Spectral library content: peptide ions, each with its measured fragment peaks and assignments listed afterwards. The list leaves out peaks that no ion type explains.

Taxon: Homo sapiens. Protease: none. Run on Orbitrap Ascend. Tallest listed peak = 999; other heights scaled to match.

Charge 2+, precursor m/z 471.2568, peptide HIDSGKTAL
- 110.07 (999) [immonium H]
- 203.14 (150) [y2]
- 223.16 (934) [a2]
- 251.15 (519) [b2]
- 366.18 (129) [b3]
- 370.19 (97) [b7++]
- 396.70 (164) [b8-H2O++]
- 453.21 (129) [b4]
- 462.25 (159) [precursor-H2O++]
- 510.23 (108) [b5]
- 638.33 (268) [b6]
- 673.35 (146) [y7-H2O]
- 691.36 (487) [y7]
- 739.37 (117) [b7]
- 810.41 (511) [b8]
Assignment confidence: 0.99

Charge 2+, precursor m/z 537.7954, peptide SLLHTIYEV
- 110.07 (75) [immonium H]
- 118.09 (199) [y1]
- 136.08 (347) [immonium Y]
- 173.13 (186) [a2]
- 183.11 (204) [b2-H2O]
- 229.12 (511) [y2-H2O]
- 265.12 (102) [internal YE-CO]
- 293.11 (212) [internal YE]
- 334.19 (44) [internal LHT-H2O]
- 352.20 (60) [internal LHT]
- 423.27 (44) [a4]
- 451.27 (162) [b4]
- 534.30 (222) [b5-H2O]
- 552.31 (354) [b5]
- 637.40 (176) [a6]
- 647.39 (499) [b6-H2O]
- 665.40 (457) [b6]
- 800.47 (316) [a7]
- 810.45 (267) [b7-H2O]
- 828.46 (999) [b7]
- 929.51 (125) [a8]
- 939.49 (193) [b8-H2O]
- 957.50 (599) [b8]
Assignment confidence: 0.99